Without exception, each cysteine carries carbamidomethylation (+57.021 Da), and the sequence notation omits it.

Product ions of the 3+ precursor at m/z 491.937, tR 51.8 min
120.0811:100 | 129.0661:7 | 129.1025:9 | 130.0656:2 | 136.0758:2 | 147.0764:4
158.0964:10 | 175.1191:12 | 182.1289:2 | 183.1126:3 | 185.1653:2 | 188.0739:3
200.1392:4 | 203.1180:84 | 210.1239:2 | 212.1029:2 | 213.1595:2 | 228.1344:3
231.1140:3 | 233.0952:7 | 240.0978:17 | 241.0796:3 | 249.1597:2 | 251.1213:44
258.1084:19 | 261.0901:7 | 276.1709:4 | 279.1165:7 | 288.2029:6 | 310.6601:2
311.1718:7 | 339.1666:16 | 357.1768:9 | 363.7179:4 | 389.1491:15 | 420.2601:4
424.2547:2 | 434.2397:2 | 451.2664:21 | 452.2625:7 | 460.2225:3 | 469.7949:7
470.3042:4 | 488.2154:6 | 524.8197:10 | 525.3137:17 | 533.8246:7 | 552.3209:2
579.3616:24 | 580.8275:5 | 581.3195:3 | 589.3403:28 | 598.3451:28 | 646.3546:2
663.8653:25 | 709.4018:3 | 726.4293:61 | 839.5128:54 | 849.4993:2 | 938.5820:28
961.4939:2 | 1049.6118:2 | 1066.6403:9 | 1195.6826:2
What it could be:
- FMEQVIFKYLR | high
Modifications: none
Elemental formula: C71H108N16O16S
Matched intensity: 77%
Source protein: Actin-related protein 3 (ACTR3, P61158)
Position in protein: 92-102
Protein's organism: Homo sapiens
Measured neutral mass: 1472.789 Da
Annotation:
120.0811: immonium F
136.0758: immonium Y
175.1191: y1
185.1653: internal VI-CO
200.1392: internal QV-CO
213.1595: internal VI
228.1344: internal QV
233.0952: internal ME-CO
240.0978: internal EQ-H2O
251.1213: a2
258.1084: internal EQ
261.0901: internal ME
276.1709: internal FK
279.1165: b2
288.2029: y2
339.1666: internal EQV-H2O
357.1768: internal EQV
363.7179: y5^2+
389.1491: internal MEQ
420.2601: y6^2+
434.2397: y3-NH3
451.2664: y3
469.7949: y7^2+
488.2154: internal MEQV
525.3137: y8-NH3^2+
533.8246: y8^2+
552.3209: internal IFKY
579.3616: y4
589.3403: y9-H2O^2+
598.3451: y9^2+
663.8653: y10^2+
709.4018: y5-NH3
726.4293: y5
839.5128: y6
938.5820: y7
1049.6118: y8-NH3
1066.6403: y8
1195.6826: y9

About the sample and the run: The sample analysed here came from Homo sapiens. Protease for the digest: trypsin. Precursors were fragmented using HCD.